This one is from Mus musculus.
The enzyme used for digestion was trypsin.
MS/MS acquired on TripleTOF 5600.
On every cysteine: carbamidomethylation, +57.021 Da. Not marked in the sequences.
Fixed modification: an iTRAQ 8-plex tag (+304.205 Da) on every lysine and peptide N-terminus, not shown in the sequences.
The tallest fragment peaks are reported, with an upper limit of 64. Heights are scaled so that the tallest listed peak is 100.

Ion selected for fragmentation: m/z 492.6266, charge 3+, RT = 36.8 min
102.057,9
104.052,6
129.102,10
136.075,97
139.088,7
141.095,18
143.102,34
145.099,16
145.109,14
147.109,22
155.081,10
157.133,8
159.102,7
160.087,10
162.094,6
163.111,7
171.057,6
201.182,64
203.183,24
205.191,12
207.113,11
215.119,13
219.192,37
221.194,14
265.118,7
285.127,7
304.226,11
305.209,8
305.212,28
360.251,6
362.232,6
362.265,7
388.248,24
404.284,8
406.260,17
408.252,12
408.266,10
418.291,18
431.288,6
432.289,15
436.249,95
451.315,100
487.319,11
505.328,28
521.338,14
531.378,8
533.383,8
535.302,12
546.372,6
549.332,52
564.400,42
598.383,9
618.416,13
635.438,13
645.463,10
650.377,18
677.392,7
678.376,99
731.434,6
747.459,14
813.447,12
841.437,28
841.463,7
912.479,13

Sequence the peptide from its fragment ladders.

The uncharged mass of the precursor at m/z 492.6266 (3+) is 1474.858 Da.

y ladder (C-terminus first), start = water + proton (19.018):
y1 451.315: +432.297 = K(+304.21)
y2 564.400: +113.085 = L/I
y3 635.438: +71.038 = A
Taking the last y ion from MH+ leaves 840.43 = an open gap

The b ladder begins at 1.007 (a proton) and is read from the N-terminus:
b1 436.249: +435.242 = M with the terminal +304.21
b2 549.332: +113.083 = L/I
b3 678.376: +129.044 = E
b4 841.437: +163.061 = Y
b5 912.479: +71.042 = A
The last b ion falls 545.38 short of MH+ minus water, which corresponds to a gap consistent with K(+304.21) + L/I

Peptide: MLEYALK | calculated mass: 1474.868 Da. These steps cannot tell L from I.

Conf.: 0.99
What each peak is: 104.052: Imm-M | 136.075: Imm-Y | 305.212: cleaved tag | 408.252: a1 | 436.249: b1 | 451.315: y1 | 521.338: a2 | 549.332: b2 | 564.400: y2 | 618.416: y3-NH3 | 635.438: y3 | 650.377: a3 | 678.376: b3 | 813.447: a4 | 841.437: b4 | 912.479: b5